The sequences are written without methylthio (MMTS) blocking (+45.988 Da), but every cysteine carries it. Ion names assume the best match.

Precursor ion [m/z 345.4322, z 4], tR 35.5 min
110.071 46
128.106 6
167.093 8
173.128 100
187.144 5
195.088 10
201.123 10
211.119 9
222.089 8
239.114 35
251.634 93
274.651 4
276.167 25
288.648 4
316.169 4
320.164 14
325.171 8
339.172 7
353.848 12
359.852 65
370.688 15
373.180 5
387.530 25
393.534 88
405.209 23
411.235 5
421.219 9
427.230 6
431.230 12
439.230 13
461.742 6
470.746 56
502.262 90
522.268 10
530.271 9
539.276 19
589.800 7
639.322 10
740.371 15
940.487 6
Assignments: 276.167 y2 +TR | 405.209 y3 +E | 502.262 y4 +P | 251.634 y4^2+ | 639.322 y5 +H | 320.164 y5^2+ | 740.371 y6 +T | 370.688 y6^2+ | 427.230 y7^2+ +I | 940.487 y8 +S | 470.746 y8^2+ | 539.276 y9^2+ +H | 359.852 y9^3+ | 589.800 y10^2+ +T | 393.534 y10^3+ | 431.230 y11^3+ +I | 201.123 b2 +SI | 439.230 b4 +TH | 461.742 y8-H2O^2+ | 530.271 y9-H2O^2+ | 421.219 b4-H2O | 173.128 a2 | 411.235 a4 | 211.119 int TH-CO | 239.114 int TH | 110.071 Imm-H
Proposed peptides:
#1 SITHSITHPETR (prob. 0.99)
PTMs: none; Calculated monoisotopic mass: 1377.7001 Da; Mass error: -0.3 ppm; Intensity explained: 87%; Bonds covered: 10 of 11

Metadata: The sample was obtained from Paramecium triaurelia. Conditions of this sample: strain: 51; material: whole cells; time: about 1.5 h before onset of autogamy; extract: anti-FLAG immunoprecipitation. Proteins were cut into peptides with trypsin. Note that the instrument was LTQ Orbitrap Elite.